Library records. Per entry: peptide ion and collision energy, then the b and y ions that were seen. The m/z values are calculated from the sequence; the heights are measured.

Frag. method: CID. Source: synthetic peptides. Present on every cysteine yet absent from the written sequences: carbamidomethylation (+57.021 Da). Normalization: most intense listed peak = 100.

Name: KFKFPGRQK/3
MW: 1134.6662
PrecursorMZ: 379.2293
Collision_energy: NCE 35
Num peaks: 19
147.1128 1 y1
202.6364 1 b3^2
216.1399 1 y3^2
275.1714 1 y2
276.1707 7 b2
293.1770 10 y5^2
324.6970 1 b5^2
366.7112 6 y6^2
404.2656 1 b3
430.7587 13 y7^2
431.2583 13 b7^2
431.2725 13 y3
488.2939 3 y4
495.2876 4 b8^2
504.2929 100 y8^2
551.3340 1 b4
585.3467 9 y5
732.4152 6 y6
861.5094 1 b7

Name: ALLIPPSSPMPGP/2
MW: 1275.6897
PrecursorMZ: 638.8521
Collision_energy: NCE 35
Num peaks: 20
185.1284 2 b2
270.1448 7 y3
298.2125 22 b3
401.1853 1 y4
411.2966 30 b4
498.2381 2 y5
508.3493 3 b5
585.2701 22 y6
605.4021 1 b6
672.3021 1 y7
692.4341 17 b7
769.3549 3 y8
779.4662 2 b8
866.4077 100 y9
876.5189 1 b9
979.4918 1 y10
1007.5594 13 b10
1092.5758 1 y11
1104.6122 1 b11
1161.6337 1 b12

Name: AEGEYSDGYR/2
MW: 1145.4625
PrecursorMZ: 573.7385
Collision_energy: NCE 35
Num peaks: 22
175.1190 2 y1
201.0870 24 b2
258.1085 7 b3
299.1350 1 y5^2
338.1823 3 y2
380.6667 2 y6^2
387.1510 19 b4
395.2037 13 y3
445.1880 1 y7^2
473.6987 10 y8^2
510.2307 13 y4
538.2200 8 y9^2
550.2144 13 b5
597.2627 50 y5
637.2464 3 b6
752.2733 5 b7
760.3260 76 y6
809.2948 1 b8
889.3687 8 y7
946.3901 100 y8
972.3582 4 b9
1075.4327 1 y9

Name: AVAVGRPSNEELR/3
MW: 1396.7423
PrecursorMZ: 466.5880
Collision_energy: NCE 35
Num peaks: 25
171.1128 10 b2
175.1190 2 y1
209.1264 1 y3^2
242.1499 7 b3
288.2030 2 y2
326.2005 1 b7^2
341.2183 7 b4
374.1852 5 y6^2
398.2398 2 b5
417.2456 2 y3
422.7116 6 y7^2
426.7379 2 b9^2
491.2592 1 b10^2
500.7621 5 y8^2
529.2729 37 y9^2
546.2882 3 y4
554.3409 6 b6
578.8071 16 y10^2
614.3256 100 y11^2
651.3937 1 b7
660.3311 3 y5
663.8599 2 y12^2
747.3632 6 y6
844.4159 1 y7
1057.5385 1 y9

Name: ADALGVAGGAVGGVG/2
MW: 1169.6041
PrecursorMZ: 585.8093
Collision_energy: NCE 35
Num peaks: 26
175.1077 1 y2
187.0713 1 b2
232.1292 1 y3
258.1085 2 b3
289.1506 3 y4
371.1925 5 b4
388.2191 2 y5
428.2140 3 b5
459.2562 1 y6
516.2776 4 y7
527.2824 84 b6
573.2991 8 y8
598.3195 7 b7
644.3362 100 y9
655.3409 3 b8
712.3624 2 b9
743.4046 3 y10
783.3995 5 b10
800.4261 9 y11
882.4680 11 b11
913.5101 3 y12
939.4894 2 b12
984.5472 1 y13
996.5109 11 b13
1095.5793 1 b14
1099.5742 1 y14